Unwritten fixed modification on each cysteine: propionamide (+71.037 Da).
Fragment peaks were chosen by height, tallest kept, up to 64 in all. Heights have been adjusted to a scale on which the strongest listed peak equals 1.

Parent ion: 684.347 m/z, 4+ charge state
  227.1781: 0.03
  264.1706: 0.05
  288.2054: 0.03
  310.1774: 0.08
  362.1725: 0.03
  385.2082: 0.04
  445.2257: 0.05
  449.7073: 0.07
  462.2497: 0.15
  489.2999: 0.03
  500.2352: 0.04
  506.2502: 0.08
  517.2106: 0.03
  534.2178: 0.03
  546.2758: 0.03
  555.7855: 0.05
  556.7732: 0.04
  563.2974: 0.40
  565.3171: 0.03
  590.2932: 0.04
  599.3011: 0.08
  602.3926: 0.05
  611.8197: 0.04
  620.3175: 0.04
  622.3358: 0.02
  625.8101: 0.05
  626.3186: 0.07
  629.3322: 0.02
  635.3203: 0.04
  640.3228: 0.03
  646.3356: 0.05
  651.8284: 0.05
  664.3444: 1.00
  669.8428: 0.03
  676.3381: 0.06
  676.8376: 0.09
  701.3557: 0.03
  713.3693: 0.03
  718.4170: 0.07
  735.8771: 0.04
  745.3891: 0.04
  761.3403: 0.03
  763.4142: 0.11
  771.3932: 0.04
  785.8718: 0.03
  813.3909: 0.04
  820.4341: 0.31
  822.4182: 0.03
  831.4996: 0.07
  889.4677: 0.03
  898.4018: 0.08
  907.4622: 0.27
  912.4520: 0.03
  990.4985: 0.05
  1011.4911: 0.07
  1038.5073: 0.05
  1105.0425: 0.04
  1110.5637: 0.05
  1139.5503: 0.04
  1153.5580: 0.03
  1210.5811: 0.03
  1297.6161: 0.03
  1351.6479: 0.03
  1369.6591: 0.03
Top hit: LP[+15.9949]TPTYGDLNHLVSATMSGVTTCLR - 75% / LPTP[+15.9949]TYGDLNHLVSATMSGVTTCLR - 10% / LPTPTYGDLNH[+15.9949]LVSATMSGVTTCLR - 5% / LPTPTYGDLNHLVSATM[+15.9949]SGVTTCLR - 5%
Observed mass: 2733.359 Da
Fragment matches under the best match:
  227.1781: 0.03 = ?
  264.1706: 0.05 = ?
  288.2054: 0.03 = y2+
  310.1774: 0.08 = b3-H2O+
  362.1725: 0.03 = int. PTY
  385.2082: 0.04 = ?
  445.2257: 0.05 = y3-NH3+
  449.7073: 0.07 = ?
  462.2497: 0.15 = y3+
  489.2999: 0.03 = ?
  500.2352: 0.04 = ?
  506.2502: 0.08 = ?
  517.2106: 0.03 = ?
  534.2178: 0.03 = int. PTYGD
  546.2758: 0.03 = y4-NH3+
  555.7855: 0.05 = ?
  556.7732: 0.04 = ?
  563.2974: 0.40 = y4+
  565.3171: 0.03 = ?
  590.2932: 0.04 = ?
  599.3011: 0.08 = ?
  602.3926: 0.05 = ?
  611.8197: 0.04 = ?
  620.3175: 0.04 = ?
  622.3358: 0.02 = ?
  625.8101: 0.05 = ?
  626.3186: 0.07 = ?
  629.3322: 0.02 = ?
  635.3203: 0.04 = ?
  640.3228: 0.03 = ?
  646.3356: 0.05 = y5-H2O+
  651.8284: 0.05 = ?
  664.3444: 1.00 = y5+
  669.8428: 0.03 = b12++
  676.3381: 0.06 = ?
  676.8376: 0.09 = ?
  701.3557: 0.03 = ?
  713.3693: 0.03 = ?
  718.4170: 0.07 = ?
  735.8771: 0.04 = ?
  745.3891: 0.04 = ?
  761.3403: 0.03 = ?
  763.4142: 0.11 = y6+
  771.3932: 0.04 = ?
  785.8718: 0.03 = ?
  813.3909: 0.04 = ?
  820.4341: 0.31 = y7+
  822.4182: 0.03 = ?
  831.4996: 0.07 = ?
  889.4677: 0.03 = ?
  898.4018: 0.08 = ?
  907.4622: 0.27 = y8+
  912.4520: 0.03 = ?
  990.4985: 0.05 = ?
  1011.4911: 0.07 = ?
  1038.5073: 0.05 = y9+
  1105.0425: 0.04 = y20++
  1110.5637: 0.05 = ?
  1139.5503: 0.04 = y10+
  1153.5580: 0.03 = ?
  1210.5811: 0.03 = y11+
  1297.6161: 0.03 = y12+
  1351.6479: 0.03 = ?
  1369.6591: 0.03 = ?

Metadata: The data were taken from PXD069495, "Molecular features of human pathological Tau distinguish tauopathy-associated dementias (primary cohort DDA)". The sample was obtained from Homo sapiens. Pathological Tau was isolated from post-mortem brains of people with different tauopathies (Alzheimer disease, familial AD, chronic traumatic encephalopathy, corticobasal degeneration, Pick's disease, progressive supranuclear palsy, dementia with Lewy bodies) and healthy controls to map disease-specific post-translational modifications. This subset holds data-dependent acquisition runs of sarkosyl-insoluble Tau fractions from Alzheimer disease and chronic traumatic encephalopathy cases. Sample details: material: cerebral cortex; clinical group: chronic traumatic encephalopathy; extract: sarkosyl-insoluble fraction. Proteolytic enzyme: trypsin. Recorded on timsTOF Pro.